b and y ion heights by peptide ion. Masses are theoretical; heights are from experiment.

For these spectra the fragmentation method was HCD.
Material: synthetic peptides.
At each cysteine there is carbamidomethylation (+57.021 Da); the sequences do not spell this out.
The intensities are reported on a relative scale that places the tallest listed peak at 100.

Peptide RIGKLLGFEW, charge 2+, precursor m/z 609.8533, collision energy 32
productMz 507.808 rel 100 ion b9^2
productMz 205.097 rel 82 ion y1
productMz 1014.609 rel 81 ion b9
productMz 885.567 rel 70 ion b8
productMz 681.477 rel 68 ion b6
productMz 738.498 rel 54 ion b7
productMz 568.393 rel 52 ion b5
productMz 455.309 rel 30 ion b4
productMz 334.140 rel 29 ion y2
productMz 443.287 rel 27 ion b8^2
productMz 270.192 rel 8 ion b2

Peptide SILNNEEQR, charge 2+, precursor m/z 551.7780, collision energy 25
productMz 902.433 rel 100 ion y7
productMz 451.720 rel 85 ion y7^2
productMz 789.349 rel 83 ion y6
productMz 201.123 rel 74 ion b2
productMz 675.306 rel 38 ion y5
productMz 314.207 rel 19 ion b3
productMz 561.263 rel 18 ion y4
productMz 432.220 rel 16 ion y3
productMz 175.119 rel 8 ion y1
productMz 303.178 rel 8 ion y2
productMz 395.178 rel 5 ion y6^2
productMz 428.250 rel 5 ion b4
productMz 508.262 rel 5 ion y8^2
productMz 542.293 rel 3 ion b5
productMz 671.336 rel 2 ion b6

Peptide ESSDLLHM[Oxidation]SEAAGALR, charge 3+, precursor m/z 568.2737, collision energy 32
productMz 416.262 rel 100 ion y4
productMz 558.336 rel 99 ion y6
productMz 487.299 rel 87 ion y5
productMz 529.756 rel 69 ion y10^2
productMz 774.410 rel 40 ion y8
productMz 586.298 rel 35 ion y11^2
productMz 921.446 rel 32 ion y9
productMz 743.870 rel 31 ion y14^2
productMz 175.119 rel 18 ion y1
productMz 642.840 rel 17 ion y12^2
productMz 687.378 rel 17 ion y7
productMz 700.354 rel 17 ion y13^2
productMz 787.386 rel 12 ion y15^2
productMz 1058.505 rel 12 ion y10
productMz 217.082 rel 11 ion b2
productMz 359.240 rel 11 ion y3
productMz 288.203 rel 6 ion y2
productMz 929.403 rel 4 ion b8
productMz 244.153 rel 3 ion y5^2

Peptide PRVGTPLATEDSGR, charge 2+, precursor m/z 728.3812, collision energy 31
productMz 319.172 rel 100 ion y3
productMz 1137.590 rel 80 ion b11
productMz 945.464 rel 40 ion y9
productMz 1202.601 rel 40 ion y12
productMz 254.161 rel 20 ion b2